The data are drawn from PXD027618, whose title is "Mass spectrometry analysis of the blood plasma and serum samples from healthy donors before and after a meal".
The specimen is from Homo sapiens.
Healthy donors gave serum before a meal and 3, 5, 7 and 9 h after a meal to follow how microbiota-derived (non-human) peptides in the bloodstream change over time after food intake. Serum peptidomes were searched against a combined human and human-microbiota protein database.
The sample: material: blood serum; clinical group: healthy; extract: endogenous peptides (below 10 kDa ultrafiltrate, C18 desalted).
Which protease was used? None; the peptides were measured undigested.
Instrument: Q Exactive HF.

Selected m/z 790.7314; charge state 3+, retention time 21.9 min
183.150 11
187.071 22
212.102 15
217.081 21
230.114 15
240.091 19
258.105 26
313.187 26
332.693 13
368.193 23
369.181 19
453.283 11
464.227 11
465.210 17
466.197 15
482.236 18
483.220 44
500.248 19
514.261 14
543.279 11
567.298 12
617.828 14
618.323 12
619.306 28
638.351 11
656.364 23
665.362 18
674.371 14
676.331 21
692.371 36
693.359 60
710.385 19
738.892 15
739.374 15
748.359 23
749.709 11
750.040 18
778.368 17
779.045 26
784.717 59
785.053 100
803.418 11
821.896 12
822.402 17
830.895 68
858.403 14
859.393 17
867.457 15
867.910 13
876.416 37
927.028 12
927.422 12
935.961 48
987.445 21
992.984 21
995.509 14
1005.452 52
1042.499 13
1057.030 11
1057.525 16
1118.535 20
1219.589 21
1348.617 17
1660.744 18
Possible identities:
#1 QEKNPLPSKETIEQEKQAGES 99%
PTMs: none; Elemental formula: C99H164N28O39; Precursor error: +0.6 ppm; Protein: Thymosin beta-4 (TMSB4X, P62328); Location: 24-44; Species: Homo sapiens; Precursor neutral mass: 2369.172 Da; Order not shown by the fragments: Q1-E2, P5-L6, P7-K9, K16-S21
Fragment annotation:
y(6) 619.306
y(7) 748.359
y(8) 876.416
y(9) 1005.452
y(10) 1118.535
y(11) 1219.589
y(12) 1348.617
y(15)^2 830.895
y(17)^2 935.961
y(18)^2 992.984
y(19)^2 1057.030
b(2) 258.105
b(4) 500.248
b(6) 710.385
y(2)-18 217.081
y(8)-18 858.403
y(8)-17 859.393
y(9)-18 987.445
y(15)-18^2 821.896
y(15)-17^2 822.402
b(3)-18 368.193
b(3)-17 369.181
b(4)-18 482.236
b(4)-17 483.220
b(6)-18 692.371
b(6)-17 693.359
b(10)-18^2 567.298
b(11)-18^2 617.828
b(11)-17^2 618.323
b(12)-18^2 674.371
b(13)-18^2 738.892
b(13)-17^2 739.374
b(14)-17^2 803.418
b(17)-18^2 995.509
a(2) 230.114
prec-18^3 784.717
prec-17^3 785.053
internal GE 187.071
internal NP 212.102
internal PSK 313.187
internal KNPL 453.283
internal QEKQ 514.261
internal PSKET 543.279
internal PSKETI 656.364
y(19)^2 M+1 1057.525